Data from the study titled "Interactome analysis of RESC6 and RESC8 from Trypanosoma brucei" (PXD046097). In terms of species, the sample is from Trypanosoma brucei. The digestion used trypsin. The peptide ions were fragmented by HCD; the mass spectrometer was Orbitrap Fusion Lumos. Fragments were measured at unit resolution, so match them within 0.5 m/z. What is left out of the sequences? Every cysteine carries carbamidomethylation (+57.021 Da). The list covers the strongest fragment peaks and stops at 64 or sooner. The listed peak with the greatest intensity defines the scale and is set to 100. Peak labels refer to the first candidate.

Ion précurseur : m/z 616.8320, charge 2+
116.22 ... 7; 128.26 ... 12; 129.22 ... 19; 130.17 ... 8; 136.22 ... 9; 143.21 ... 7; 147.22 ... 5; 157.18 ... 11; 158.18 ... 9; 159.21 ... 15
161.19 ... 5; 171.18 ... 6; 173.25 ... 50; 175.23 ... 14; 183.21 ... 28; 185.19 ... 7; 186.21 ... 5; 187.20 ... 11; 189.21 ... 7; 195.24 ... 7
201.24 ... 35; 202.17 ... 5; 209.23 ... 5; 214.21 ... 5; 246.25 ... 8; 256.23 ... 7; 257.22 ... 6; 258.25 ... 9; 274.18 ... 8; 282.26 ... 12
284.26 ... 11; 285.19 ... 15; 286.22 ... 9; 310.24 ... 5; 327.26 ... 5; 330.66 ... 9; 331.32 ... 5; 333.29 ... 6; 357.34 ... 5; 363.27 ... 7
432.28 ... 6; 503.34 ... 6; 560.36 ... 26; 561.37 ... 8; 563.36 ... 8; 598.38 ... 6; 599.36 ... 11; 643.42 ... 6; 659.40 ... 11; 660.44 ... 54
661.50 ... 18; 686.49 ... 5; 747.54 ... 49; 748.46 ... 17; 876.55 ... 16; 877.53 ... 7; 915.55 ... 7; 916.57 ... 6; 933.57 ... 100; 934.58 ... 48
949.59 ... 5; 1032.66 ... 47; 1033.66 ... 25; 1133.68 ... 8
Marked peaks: 157.18 = y1-H2O | 173.25 = a2 | 175.23 = y1 | 183.21 = b2-H2O | 201.24 = b2 | 282.26 = b3-H2O | 330.66 = y6^2 | 357.34 = b4 | 363.27 = y3 | 563.36 = y5 | 643.42 = y6-NH3 | 660.44 = y6 | 661.50 = y6 M+1 | 747.54 = y7 | 748.46 = y7 M+1 | 876.55 = y8 | 877.53 = y8 M+1 | 915.55 = y9-H2O | 933.57 = y9 | 934.58 = y9 M+1 | 1032.66 = y10 | 1033.66 = y10 M+1 | 1133.68 = y11
Peptide call: VTVGESPSLTSR - 0.99
Elemental formula: C51H89N15O20
Theoretical neutral mass: 1231.6408 Da
Matched intensity: 63%
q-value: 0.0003
Taxon: Trypanosoma brucei
Neutral mass: 1231.649 Da